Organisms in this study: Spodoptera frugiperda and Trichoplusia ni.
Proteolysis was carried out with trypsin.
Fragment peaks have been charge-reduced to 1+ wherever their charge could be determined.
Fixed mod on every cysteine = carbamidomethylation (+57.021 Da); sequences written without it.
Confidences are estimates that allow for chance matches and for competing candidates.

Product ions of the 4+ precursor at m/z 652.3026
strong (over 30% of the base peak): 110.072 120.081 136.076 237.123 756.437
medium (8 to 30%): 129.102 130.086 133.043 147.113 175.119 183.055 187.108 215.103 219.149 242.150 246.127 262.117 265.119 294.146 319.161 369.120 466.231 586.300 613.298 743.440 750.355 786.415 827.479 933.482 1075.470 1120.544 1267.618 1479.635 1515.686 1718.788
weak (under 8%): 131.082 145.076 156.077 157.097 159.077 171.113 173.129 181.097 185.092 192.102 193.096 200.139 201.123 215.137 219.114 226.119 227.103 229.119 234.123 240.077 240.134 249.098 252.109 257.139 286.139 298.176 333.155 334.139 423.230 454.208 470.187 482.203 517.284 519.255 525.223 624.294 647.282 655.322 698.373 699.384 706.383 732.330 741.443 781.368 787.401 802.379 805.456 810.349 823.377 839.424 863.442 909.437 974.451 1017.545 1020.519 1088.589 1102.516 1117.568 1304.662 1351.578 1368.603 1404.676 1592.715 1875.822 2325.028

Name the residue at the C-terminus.
K, that is, lysine.

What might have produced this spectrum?
TYCLNHVADQHFEQIHFFGDK 0.99

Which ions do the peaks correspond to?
{"110.072": "immonium H", "120.081": "immonium F", "129.102": "y1-H2O", "130.086": "y1-NH3", "133.043": "immonium C(cam)", "136.076": "immonium Y", "147.113": "y1", "171.113": "int(VA)", "237.123": "a2", "242.150": "int(QI)", "252.109": "int(NH)", "265.119": "b2", "286.139": "int(VAD)", "319.161": "y3", "466.231": "y4", "525.223": "int(CLNH)", "613.298": "y5", "750.355": "y6", "781.368": "y19+++", "863.442": "y7", "909.437": "y15++", "1120.544": "y9", "1267.618": "y10", "1404.676": "y11", "1515.686": "y12-NH3", "1718.788": "y14", "2325.028": "y19-NH3"}